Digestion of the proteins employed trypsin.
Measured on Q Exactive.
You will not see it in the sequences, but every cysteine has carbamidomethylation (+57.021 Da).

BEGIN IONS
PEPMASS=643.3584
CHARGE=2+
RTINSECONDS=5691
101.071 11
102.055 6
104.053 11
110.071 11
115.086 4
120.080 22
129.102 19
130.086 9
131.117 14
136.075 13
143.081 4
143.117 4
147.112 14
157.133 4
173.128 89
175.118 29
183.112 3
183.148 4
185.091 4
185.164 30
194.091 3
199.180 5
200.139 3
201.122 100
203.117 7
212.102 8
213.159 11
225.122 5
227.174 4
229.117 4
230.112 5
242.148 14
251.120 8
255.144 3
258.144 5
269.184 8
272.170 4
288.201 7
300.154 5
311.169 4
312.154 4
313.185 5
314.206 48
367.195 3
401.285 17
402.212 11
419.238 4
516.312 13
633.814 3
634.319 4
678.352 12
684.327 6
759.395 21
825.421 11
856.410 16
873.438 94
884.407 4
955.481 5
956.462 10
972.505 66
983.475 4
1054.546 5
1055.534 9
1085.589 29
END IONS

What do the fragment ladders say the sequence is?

The precursor sits at m/z 643.3584 with charge 2+, so the neutral mass is 1284.702 Da.

Beginning at water plus a proton (19.018), read the y ions from the C-terminus:
y1 175.118: +156.100 = R
y2 288.201: +113.083 = L/I
y3 401.285: +113.084 = L/I
y4 516.312: +115.027 = D
y6 759.395: +243.083 = maybe D + Q, or E + N, or G + W; order not shown
y7 873.438: +114.043 = N
y8 972.505: +99.067 = V
y9 1085.589: +113.084 = L/I
Last y ion to MH+: 200.12 = maybe L/I + S, or T + V; order not shown

b ladder, read from the N-terminal end, beginning with a proton (1.007):
b2 201.122: +200.115 = maybe L/I + S, or T + V; order not shown
b3 314.206: +113.084 = L/I

That gives (200.115 Da)LVN(243.083 Da)DLLR; these steps do not settle the rest. Each L may be isoleucine.

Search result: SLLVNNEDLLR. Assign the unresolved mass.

SL weighs 200.116, for the gap of 200.115.
NE weighs 243.086, for the gap of 243.083.
Peptide mass: 1284.704 Da (calculated).

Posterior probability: 0.99
Peak annotations:
b_2	201.122
y_7	873.438
a_2	173.128
y_8	972.505
b_3	314.206
LV-28 internal	185.164
y_9	1085.589
y_1	175.118
y_6	759.395
y_3	401.285
y_7-17	856.410
y_4	516.312
LV internal	213.159
y_2	288.201
imm E	102.055
y_8-17	955.481
LL-28 internal	199.180
LL internal	227.174
DL internal	229.117
b_2-18	183.112